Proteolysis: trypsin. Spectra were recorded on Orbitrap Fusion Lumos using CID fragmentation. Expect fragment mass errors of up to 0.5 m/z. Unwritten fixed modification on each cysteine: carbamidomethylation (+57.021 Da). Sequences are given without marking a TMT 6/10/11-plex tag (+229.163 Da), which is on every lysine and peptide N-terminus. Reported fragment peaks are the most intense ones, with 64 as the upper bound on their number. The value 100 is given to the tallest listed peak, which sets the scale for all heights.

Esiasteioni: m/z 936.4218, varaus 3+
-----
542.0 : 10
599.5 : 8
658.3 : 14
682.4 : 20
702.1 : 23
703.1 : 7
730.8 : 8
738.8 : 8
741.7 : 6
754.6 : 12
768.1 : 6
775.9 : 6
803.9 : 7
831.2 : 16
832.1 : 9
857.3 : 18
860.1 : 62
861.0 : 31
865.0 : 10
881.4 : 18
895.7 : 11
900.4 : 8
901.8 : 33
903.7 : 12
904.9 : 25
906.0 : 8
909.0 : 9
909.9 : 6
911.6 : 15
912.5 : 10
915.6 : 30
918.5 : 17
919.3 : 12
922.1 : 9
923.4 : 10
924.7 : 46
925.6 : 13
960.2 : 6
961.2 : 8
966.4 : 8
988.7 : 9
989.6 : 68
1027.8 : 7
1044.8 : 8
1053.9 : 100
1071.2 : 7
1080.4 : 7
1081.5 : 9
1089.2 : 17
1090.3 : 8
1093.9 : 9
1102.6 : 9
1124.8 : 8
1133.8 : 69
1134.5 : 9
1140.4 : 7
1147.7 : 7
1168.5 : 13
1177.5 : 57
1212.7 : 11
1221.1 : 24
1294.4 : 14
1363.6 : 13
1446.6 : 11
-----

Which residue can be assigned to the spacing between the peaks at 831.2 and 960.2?
The two peaks differ by 129.0; this matches glutamate (E), residue mass 129.0.

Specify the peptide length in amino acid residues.
Residue count: 22.

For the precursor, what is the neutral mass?
Take the m/z, subtract 1.00728, multiply what remains by 3, and you get 2806.244 Da.

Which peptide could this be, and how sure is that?
1) IWGPAPFIDHQNIEEECSSM(ox)DS	99%

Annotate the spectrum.
y5+ = 542.0; y6+ +C = 702.1; y7+ +E = 831.2; y8+ +E = 960.2; y9+ +E = 1089.2; y17++ = 1027.8; y20++ +GPA = 1140.4; b10+ = 1363.6; b10++ = 682.4; b13++ +QNI = 860.1; b14++ +E = 924.7; b16++ +EE = 1053.9; b17++ +C = 1133.8; b18++ +S = 1177.5; b19++ +S = 1221.1; y9-H2O+ = 1071.2; b14-H2O++ = 915.6; y6+ 13C = 703.1; y7+ 13C = 832.1; y9+ 13C = 1090.3

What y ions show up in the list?
y5, y6, y7, y8, y9, y17 and y20.

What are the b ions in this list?
b10, b13, b14, b16, b17, b18 and b19.

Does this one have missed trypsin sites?
There are none.